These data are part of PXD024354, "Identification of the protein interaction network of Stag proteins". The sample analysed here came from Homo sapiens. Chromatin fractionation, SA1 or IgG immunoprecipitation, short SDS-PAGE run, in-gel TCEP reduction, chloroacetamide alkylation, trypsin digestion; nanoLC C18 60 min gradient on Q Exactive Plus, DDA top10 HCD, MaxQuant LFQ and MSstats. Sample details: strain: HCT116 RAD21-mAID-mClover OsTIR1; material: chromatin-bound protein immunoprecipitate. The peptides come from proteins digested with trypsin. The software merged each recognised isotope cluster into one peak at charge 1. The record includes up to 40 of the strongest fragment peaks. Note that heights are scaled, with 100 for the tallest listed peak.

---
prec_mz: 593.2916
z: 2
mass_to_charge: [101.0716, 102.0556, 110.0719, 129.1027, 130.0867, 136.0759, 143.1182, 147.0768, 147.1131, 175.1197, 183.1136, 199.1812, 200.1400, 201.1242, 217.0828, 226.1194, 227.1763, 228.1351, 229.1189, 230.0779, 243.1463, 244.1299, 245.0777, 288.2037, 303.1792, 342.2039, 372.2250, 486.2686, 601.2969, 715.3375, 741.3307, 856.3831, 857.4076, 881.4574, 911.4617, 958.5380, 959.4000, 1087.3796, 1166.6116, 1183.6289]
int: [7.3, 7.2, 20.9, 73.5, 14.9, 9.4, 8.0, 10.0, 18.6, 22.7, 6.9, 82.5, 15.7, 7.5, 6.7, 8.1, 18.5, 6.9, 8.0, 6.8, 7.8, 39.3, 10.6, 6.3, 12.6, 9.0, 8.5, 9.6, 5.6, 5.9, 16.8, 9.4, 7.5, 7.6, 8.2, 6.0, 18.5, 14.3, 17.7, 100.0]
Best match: ILDENDNKPQ
Match probability: 99%
Close rivals: -
Chemical formula: C49H80N14O20; Monoisotopic mass: 1184.5673 Da; Precursor mass error: +1.1 ppm; Matched intensity: 31%; Bonds covered: 8 of 9; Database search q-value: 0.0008; Species: Homo sapiens; Cleavage: one end was not made by the enzyme; Stretches of unproven order: none
Fragment matches:
101.07 → Q immonium
102.06 → E immonium
147.08 → y1
199.18 → a2
226.12 → y2-H2O
227.18 → b2
244.13 → y2
342.20 → b3
372.23 → y3
486.27 → y4
601.30 → y5
715.34 → y6